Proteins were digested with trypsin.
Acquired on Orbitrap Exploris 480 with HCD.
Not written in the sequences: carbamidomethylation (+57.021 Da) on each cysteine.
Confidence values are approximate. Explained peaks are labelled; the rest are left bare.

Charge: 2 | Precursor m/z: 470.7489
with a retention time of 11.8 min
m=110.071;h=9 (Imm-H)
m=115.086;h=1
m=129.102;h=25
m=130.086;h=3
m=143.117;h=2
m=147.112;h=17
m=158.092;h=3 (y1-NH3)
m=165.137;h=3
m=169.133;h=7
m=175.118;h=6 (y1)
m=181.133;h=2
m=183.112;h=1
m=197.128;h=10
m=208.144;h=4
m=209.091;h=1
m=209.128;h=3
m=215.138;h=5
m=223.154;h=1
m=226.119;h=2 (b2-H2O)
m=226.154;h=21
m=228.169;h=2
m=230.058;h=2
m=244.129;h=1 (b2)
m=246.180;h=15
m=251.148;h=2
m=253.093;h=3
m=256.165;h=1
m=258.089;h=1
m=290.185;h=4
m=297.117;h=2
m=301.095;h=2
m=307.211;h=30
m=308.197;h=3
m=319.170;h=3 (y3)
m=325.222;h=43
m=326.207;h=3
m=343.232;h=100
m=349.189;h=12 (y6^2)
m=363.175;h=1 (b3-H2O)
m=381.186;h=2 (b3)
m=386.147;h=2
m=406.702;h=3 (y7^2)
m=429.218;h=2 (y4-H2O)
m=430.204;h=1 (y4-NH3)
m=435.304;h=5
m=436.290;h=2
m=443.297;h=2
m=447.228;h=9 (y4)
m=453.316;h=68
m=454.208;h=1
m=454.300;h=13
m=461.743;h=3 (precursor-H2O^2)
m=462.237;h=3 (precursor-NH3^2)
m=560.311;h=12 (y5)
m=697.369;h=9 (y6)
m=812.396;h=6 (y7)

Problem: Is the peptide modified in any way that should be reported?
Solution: Modifications to report: none.

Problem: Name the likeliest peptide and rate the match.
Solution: KDHLQSGR 99%

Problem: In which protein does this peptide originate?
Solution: ATP-dependent RNA helicase DDX50 (DDX50, Q9BQ39), residues 271 to 278.

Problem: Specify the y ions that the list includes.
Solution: y1, y3, y4, y5, y6 and y7.

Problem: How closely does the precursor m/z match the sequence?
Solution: The calculated m/z is 470.7516, so the error is -5.7 ppm.

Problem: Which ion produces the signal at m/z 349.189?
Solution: Peak at m/z 349.189, assigned y6^2: the last 6 residues (HLQSGR), charge 2+.